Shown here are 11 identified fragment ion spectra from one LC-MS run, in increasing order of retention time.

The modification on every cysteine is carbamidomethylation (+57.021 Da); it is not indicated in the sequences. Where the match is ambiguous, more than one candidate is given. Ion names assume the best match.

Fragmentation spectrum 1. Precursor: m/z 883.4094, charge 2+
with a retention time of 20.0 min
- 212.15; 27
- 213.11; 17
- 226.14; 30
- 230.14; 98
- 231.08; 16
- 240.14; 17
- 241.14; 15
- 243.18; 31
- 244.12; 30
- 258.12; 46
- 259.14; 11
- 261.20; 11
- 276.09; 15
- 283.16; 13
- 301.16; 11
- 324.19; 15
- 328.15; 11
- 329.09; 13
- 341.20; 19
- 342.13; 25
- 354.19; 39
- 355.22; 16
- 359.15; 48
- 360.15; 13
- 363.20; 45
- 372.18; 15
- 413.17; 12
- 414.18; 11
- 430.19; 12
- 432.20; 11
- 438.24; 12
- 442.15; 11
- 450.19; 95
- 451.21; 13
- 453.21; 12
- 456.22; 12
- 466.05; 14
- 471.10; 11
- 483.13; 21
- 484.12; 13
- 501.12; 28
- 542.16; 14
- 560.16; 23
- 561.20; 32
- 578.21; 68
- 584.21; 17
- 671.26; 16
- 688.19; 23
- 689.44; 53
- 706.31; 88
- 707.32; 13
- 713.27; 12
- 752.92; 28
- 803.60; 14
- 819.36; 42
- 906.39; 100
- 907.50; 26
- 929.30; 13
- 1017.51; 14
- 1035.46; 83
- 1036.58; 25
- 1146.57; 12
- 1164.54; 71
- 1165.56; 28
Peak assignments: b3-H2O at 226.14, b3 at 244.12, y2-H2O at 258.12, y2 at 276.09, b4-H2O at 354.19, y3 at 363.20, b4 at 372.18, y4-H2O at 432.20, y4 at 450.19, y4 isotope at 451.21, b5-H2O at 483.13, b5 at 501.12, y5-NH3 at 561.20, y5 at 578.21, b6-H2O at 584.21, y6 at 706.31, y6 isotope at 707.32, b7-H2O at 713.27, y7 at 819.36, y8 at 906.39, y8 isotope at 907.50, b9-H2O at 929.30, y9 at 1035.46, y9 isotope at 1036.58, y10 at 1164.54, y10 isotope at 1165.56
Hits:
* AATQETEESIQQSSEK | 99%
Mods: none
Molecular formula: C70H116N20O33
Calculated mass: 1764.8014 Da
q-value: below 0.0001

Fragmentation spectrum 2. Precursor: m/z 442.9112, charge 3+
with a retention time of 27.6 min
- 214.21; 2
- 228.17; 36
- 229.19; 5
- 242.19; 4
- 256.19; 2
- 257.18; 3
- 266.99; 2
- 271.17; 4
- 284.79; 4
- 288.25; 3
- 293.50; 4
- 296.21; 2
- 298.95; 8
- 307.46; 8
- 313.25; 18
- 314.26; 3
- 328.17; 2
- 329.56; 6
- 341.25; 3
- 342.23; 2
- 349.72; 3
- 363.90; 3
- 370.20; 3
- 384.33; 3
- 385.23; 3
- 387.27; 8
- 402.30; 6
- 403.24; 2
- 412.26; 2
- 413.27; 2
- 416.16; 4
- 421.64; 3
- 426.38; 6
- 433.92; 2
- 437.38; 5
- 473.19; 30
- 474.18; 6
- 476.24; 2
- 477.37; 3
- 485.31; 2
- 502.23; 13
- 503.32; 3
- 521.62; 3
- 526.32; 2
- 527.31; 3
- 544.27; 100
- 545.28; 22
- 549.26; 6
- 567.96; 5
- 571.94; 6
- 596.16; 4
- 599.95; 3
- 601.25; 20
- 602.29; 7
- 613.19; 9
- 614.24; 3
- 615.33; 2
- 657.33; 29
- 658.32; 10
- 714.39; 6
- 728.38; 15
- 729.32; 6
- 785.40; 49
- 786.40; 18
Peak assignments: b5 2+ at 307.46, y3-NH3 at 370.20, y3 at 387.27, y4 at 502.23, y4 isotope at 503.32, y9 2+ at 526.32, b9 2+ at 527.31, y5 at 601.25, y5 isotope at 602.29, b5 at 613.19, b5 isotope at 614.24, y6 at 714.39
Hits:
* KM(ox)AEHIVDLVR | 99%
Mods: oxidation on M2
Molecular formula: C57H99N17O17S
Calculated mass: 1325.7126 Da
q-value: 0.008

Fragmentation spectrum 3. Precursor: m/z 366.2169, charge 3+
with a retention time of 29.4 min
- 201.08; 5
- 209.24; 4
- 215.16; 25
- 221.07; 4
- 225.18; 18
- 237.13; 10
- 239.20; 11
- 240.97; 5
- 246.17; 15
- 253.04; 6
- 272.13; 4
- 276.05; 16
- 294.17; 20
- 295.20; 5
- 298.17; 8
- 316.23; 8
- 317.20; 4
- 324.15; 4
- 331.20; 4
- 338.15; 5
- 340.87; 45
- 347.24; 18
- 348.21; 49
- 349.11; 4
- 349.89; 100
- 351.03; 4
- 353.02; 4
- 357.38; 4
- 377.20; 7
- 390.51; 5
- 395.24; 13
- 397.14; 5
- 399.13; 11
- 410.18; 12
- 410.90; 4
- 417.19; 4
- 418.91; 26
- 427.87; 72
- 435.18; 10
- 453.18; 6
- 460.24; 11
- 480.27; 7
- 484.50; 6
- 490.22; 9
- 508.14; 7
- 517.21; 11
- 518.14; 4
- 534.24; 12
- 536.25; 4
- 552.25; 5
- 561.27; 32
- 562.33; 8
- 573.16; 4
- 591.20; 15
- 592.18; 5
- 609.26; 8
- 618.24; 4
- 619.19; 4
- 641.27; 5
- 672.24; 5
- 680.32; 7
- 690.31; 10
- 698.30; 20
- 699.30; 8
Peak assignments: a2 at 215.16, y2 at 246.17, y6-H2O 2+ at 340.87, y3 at 347.24, y6 2+ at 349.89, b4 or y7 2+ at 399.13, y8 2+ at 427.87, y4 at 460.24, b5 at 536.25, y5 at 561.27, y5 isotope at 562.33, y6 at 698.30, y6 isotope at 699.30
Hits:
* ELGVHTITVK | 99%
Mods: none
Molecular formula: C49H85N13O15
Calculated mass: 1095.6288 Da
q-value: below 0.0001

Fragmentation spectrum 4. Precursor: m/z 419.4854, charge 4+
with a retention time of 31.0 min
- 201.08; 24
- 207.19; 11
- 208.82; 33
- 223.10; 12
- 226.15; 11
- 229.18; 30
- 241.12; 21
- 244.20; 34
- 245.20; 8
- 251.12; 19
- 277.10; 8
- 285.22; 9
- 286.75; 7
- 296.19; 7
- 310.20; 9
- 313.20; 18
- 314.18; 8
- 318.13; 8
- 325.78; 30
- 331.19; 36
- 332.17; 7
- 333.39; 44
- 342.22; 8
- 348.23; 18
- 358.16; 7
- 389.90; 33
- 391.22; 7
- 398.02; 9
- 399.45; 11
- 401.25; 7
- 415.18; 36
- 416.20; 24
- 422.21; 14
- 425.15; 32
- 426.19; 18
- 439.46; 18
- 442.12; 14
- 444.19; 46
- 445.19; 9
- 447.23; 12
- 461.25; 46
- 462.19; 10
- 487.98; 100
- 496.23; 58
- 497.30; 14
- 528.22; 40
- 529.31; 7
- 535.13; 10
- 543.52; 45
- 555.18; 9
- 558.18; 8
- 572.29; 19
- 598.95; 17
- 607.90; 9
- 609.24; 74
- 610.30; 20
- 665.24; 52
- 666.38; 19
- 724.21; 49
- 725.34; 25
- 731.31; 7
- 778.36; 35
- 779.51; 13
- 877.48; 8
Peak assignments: y2-H2O at 226.15, y2 at 244.20, b5 2+ at 286.75, b3-H2O at 313.20, y9 3+ at 325.78, b3 at 331.19, y6 2+ at 333.39, y3 at 358.16, y7 2+ at 389.90, y4 at 415.18, y8 2+ at 439.46, b4 at 444.19, b4 isotope at 445.19, y9 2+ at 487.98, y5 at 528.22, y5 isotope at 529.31, b5-NH3 at 555.18, b5 at 572.29, y6 at 665.24, y6 isotope at 666.38, y7 at 778.36, y7 isotope at 779.51, y8 at 877.48
Hits:
* KSDIQEPVIHIGNPK | 99%
Mods: none
Molecular formula: C74H123N21O23
Calculated mass: 1673.9101 Da
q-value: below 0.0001

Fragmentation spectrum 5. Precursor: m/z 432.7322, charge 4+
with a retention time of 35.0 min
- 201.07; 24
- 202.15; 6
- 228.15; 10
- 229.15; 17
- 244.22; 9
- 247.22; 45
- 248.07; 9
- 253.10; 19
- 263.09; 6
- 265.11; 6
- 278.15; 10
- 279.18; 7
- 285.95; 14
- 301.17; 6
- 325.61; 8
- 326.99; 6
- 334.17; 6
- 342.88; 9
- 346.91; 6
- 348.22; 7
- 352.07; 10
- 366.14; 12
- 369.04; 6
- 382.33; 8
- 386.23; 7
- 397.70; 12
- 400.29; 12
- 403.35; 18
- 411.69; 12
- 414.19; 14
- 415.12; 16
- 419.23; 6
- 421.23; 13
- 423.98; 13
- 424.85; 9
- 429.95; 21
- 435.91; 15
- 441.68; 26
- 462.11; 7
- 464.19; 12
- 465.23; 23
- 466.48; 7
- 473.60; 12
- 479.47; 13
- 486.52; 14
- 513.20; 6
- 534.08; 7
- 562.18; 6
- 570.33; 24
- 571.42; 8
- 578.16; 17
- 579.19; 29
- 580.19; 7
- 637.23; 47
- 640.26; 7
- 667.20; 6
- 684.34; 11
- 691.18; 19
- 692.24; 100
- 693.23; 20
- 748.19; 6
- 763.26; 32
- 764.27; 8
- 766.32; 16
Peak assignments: y2 at 244.22, a2 at 265.11, y6 2+ at 342.88, y3-H2O at 382.33, y7 2+ at 386.23, y3 at 400.29, y8 2+ at 429.95, b7 2+ at 435.91, b8 2+ or y13 3+ at 479.47, y9 2+ at 486.52, y5 at 570.33, y5 isotope at 571.42, b5-H2O at 640.26, y6 at 684.34
Hits:
* EYLDHVLSSNGLRPK | 99%
Mods: none
Molecular formula: C76H122N22O24
Calculated mass: 1726.9002 Da
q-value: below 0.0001

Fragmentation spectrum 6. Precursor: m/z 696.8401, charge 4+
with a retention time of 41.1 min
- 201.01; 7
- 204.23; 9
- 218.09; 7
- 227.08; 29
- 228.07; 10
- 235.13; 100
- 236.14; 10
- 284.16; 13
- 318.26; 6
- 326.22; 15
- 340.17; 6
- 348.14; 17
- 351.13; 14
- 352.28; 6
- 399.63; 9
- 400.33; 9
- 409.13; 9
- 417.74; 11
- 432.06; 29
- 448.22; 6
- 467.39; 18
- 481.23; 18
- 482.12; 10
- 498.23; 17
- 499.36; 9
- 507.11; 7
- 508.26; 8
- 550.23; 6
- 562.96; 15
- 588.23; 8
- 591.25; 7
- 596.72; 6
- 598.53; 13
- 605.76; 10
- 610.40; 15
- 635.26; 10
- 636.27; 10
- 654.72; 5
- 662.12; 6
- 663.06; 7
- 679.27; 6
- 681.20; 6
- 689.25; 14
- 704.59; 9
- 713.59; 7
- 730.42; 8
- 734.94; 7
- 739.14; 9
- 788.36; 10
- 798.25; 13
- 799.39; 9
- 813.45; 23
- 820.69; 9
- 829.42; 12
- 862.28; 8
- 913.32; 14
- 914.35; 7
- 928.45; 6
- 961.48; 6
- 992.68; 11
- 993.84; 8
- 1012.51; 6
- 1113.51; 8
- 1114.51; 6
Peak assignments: b2 at 235.13, y5 2+ at 318.26, b3 at 348.14, y3 at 351.13, y6 2+ at 399.63, y4 at 498.23, b11 2+ at 605.76, y5 at 635.26, b12 2+ at 654.72, y12 2+ at 739.14, y13 2+ at 788.36, y6 at 798.25, y6 isotope at 799.39, y7 at 913.32, y7 isotope at 914.35, y17 2+ at 992.68, y8 at 1012.51, y9 at 1113.51, y9 isotope at 1114.51
Hits:
* SM(ox)LPEVKPSSHVYAETVDYHFFGK | 99%
Mods: oxidation on M2
Molecular formula: C128H186N30O38S
Calculated mass: 2783.3265 Da
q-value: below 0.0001

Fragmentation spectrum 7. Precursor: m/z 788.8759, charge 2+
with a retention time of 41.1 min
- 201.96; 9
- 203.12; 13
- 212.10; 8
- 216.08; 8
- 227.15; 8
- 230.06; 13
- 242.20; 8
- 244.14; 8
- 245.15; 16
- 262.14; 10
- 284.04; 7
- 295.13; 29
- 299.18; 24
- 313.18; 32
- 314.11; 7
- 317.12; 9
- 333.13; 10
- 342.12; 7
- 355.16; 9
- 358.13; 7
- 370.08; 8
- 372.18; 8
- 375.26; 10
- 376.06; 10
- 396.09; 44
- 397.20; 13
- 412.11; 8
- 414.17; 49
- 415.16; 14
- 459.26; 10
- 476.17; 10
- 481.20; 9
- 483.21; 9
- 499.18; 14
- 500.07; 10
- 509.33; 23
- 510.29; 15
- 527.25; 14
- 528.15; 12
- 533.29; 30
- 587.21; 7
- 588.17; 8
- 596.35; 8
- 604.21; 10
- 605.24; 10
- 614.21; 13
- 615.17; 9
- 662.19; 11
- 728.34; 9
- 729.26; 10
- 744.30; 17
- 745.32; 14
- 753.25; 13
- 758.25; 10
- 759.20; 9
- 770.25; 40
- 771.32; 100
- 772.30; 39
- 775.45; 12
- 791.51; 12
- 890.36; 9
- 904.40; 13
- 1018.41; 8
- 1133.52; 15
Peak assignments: b2 at 203.12, y8 2+ at 481.20, y4 at 533.29, a6 at 588.17, y5 at 662.19, y6 at 775.45, y7 at 890.36, y9 at 1018.41, y10 at 1133.52
Hits:
* AMLQDGADIEPFNR | 90%
Mods: none
Molecular formula: C67H105N19O23S
Calculated mass: 1575.7351 Da
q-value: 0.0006

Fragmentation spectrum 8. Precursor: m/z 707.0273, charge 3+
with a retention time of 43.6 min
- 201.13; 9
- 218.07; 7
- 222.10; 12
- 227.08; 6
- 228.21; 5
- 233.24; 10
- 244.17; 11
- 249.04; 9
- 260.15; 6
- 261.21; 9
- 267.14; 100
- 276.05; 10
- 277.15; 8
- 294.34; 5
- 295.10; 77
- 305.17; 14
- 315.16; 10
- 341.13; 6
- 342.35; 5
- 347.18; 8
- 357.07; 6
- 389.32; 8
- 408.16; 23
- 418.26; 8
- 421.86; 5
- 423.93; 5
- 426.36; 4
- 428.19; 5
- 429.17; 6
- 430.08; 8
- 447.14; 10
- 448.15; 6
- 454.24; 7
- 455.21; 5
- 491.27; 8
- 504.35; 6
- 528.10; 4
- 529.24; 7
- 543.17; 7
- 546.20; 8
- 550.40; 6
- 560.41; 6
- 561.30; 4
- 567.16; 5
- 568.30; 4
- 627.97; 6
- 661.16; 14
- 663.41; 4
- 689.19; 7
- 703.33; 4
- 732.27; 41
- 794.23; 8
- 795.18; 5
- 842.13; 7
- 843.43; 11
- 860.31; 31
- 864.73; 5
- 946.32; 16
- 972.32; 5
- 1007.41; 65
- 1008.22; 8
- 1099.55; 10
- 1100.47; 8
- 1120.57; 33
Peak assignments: b2-NH3 at 227.08, b2 at 244.17, y2 at 276.05, b3 at 341.13, y3 at 389.32, b4 at 454.24, y11 2+ at 663.41, b13-H2O 2+ or b13-NH3 2+ at 732.27, y9 at 1099.55, y9 isotope at 1100.47
Hits:
* KDPLPDQPEPSYLSYIEK | 90%
Mods: none
Molecular formula: C97H147N21O32
Calculated mass: 2118.0521 Da
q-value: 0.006

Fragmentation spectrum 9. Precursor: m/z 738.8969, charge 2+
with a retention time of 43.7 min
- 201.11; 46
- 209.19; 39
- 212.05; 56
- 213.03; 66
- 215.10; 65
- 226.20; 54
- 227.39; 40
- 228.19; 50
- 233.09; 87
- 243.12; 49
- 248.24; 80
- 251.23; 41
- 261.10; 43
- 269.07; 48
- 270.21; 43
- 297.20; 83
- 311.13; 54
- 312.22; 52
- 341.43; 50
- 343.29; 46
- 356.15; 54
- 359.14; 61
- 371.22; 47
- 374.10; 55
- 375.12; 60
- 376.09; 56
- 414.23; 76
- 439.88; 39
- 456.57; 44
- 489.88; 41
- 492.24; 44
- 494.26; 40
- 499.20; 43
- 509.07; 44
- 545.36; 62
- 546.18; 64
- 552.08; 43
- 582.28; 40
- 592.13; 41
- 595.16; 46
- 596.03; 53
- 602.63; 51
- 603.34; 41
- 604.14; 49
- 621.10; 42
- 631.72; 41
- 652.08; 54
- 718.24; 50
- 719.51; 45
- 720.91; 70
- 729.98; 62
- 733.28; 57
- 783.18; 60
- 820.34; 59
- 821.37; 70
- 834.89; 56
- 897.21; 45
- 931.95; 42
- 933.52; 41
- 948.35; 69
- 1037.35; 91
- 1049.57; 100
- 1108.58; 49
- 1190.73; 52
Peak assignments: b3 at 228.19, prec-H2O 2+ at 729.98, y6 at 733.28, y7 at 820.34, y8 at 948.35, y9 at 1049.57
Hits:
* LGGSLTQSSILNMR | 90%
Mods: none
Molecular formula: C61H109N19O21S
Calculated mass: 1475.7766 Da
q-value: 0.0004

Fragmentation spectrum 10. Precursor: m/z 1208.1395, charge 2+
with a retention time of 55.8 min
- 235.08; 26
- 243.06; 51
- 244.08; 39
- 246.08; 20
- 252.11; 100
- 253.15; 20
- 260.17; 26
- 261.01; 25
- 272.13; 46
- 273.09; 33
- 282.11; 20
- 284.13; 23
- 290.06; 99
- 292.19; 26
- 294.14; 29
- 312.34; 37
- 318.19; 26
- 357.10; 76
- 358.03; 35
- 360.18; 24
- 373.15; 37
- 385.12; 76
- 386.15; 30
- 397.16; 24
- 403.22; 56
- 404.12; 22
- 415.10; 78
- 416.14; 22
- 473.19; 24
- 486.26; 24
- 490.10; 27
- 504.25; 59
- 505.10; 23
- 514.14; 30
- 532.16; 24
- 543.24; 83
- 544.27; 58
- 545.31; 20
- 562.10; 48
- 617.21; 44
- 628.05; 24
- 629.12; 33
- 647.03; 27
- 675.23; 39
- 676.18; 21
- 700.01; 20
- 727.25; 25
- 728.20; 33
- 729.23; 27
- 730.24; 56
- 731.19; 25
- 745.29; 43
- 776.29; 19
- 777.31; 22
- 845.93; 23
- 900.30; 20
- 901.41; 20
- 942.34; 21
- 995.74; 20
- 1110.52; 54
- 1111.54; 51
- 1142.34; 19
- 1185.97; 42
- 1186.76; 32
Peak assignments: b2-NH3 at 235.08, b2 at 252.11, y3 at 318.19, b3-H2O at 397.16, b3 at 415.10, b3 isotope at 416.14, y5 at 504.25, y5 isotope at 505.10, b4 at 562.10, y6 at 617.21, b5 at 675.23, b5 isotope at 676.18, y7 at 730.24, y7 isotope at 731.19, b6 at 776.29, y9 at 900.30, y11 at 1110.52
Hits:
* NHYFLTSTQNVPLAVLLGENGK | 99%
Mods: none
Molecular formula: C109H171N29O33
Calculated mass: 2414.2594 Da
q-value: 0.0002

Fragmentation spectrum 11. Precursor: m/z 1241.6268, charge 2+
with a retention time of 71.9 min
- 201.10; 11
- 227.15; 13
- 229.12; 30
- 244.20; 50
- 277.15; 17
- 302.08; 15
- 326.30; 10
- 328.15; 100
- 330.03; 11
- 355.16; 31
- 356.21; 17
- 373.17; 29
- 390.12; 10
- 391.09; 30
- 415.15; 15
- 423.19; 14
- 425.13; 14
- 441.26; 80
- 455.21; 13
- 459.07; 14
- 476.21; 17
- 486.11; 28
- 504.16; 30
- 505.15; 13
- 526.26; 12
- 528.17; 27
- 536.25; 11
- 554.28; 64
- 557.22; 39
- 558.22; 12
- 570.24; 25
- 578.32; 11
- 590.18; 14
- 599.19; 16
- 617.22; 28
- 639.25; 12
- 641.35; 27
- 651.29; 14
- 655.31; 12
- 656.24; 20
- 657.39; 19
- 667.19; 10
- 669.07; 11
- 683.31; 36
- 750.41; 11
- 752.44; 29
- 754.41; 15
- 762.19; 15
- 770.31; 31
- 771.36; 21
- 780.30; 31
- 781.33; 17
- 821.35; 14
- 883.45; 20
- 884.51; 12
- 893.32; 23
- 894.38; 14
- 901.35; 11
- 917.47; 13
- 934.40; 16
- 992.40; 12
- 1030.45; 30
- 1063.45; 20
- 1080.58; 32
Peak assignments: b4-H2O at 373.17, b4 at 391.09, y3 at 423.19, a5 at 476.21, b5-H2O at 486.11, b5 at 504.16, b5 isotope at 505.15, y4-H2O at 536.25, y4 at 554.28, b6-H2O at 599.19, b6 at 617.22, y5-H2O at 651.29, b7 at 780.30, b7 isotope at 781.33, b8 at 893.32, b9 at 992.40
Hits:
* SDMGILYLVPTPIGNLEDMTFR | 90%
Mods: none
Molecular formula: C111H176N26O34S2
Calculated mass: 2481.2284 Da
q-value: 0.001

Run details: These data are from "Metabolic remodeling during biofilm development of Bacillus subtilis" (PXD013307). The origin of the sample is Bacillus subtilis subsp. subtilis NCIB 3610 = ATCC 6051 = DSM 10. The sample: strain: NCIB 3610; material: pellicle biofilm cells; time: 32 h. Digested with trypsin. Peptides were fragmented with HCD. MS2 resolution: low (0.5 m/z tolerance).